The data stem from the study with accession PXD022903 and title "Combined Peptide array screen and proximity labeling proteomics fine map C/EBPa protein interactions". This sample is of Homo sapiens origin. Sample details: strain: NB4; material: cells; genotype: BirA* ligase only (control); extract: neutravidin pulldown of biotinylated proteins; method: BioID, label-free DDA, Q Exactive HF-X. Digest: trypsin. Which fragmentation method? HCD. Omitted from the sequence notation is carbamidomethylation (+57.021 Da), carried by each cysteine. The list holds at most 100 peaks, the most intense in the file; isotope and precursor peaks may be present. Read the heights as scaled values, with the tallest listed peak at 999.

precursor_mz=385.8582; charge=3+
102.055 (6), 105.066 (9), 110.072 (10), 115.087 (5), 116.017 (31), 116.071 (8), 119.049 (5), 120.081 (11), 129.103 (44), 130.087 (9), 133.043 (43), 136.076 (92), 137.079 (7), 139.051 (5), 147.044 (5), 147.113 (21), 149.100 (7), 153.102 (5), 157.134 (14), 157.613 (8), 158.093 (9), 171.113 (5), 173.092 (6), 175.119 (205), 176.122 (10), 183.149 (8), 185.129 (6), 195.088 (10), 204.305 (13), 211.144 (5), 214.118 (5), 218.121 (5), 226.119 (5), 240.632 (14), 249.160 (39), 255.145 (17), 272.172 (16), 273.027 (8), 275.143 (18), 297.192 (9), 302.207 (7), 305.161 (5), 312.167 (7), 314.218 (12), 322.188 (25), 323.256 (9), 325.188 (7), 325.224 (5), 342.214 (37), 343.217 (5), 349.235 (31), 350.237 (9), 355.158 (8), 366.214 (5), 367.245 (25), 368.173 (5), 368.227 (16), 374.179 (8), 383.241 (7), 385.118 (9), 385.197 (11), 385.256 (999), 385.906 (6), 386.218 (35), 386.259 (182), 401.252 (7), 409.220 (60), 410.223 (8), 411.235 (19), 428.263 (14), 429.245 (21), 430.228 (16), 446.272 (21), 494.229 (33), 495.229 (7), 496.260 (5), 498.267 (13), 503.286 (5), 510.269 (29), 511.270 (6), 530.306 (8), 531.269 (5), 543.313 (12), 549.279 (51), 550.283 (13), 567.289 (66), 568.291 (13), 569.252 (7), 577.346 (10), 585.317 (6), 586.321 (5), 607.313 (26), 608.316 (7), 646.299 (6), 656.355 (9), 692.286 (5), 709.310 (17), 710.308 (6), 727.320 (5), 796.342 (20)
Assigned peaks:
y1: 175.12
y2: 322.19
y3: 409.22
y4: 510.27
y5: 567.29
y6: 727.32
b4: 342.21
b5: 429.25
b7: 646.30
b8 2+: 374.18
y1-NH3: 158.09
y2-NH3: 305.16
y5-H2O: 549.28
y5-H2O 2+: 275.14
y6-H2O: 709.31
y6-H2O 2+: 355.16
y7-H2O: 796.34
b3-NH3: 226.12
b4-NH3: 325.19
b5-H2O: 411.24
a4: 314.22
a5: 401.25
internal GGV: 214.12
imm F: 120.08
imm C(cam): 133.04
y1 isotope: 176.12
b4 isotope: 343.22
y3 isotope: 410.22
y4 isotope: 511.27
y5-H2O isotope: 550.28
y5 isotope: 568.29
y6-H2O isotope: 710.31
Candidate sequences: {"KGGVSCGTSFR": 0.99}
Modifications: only the fixed ones
Elemental formula: C47H78N16O16S
Calculated monoisotopic mass: 1154.5502 Da
Mass error: +2.2 ppm
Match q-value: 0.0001
Protein: Wings apart-like protein homolog (WAPL, Q7Z5K2)
Residues: 339-349
Protein's organism: Homo sapiens
Precursor neutral mass: 1154.553 Da
Order not shown by the fragments: K1-V4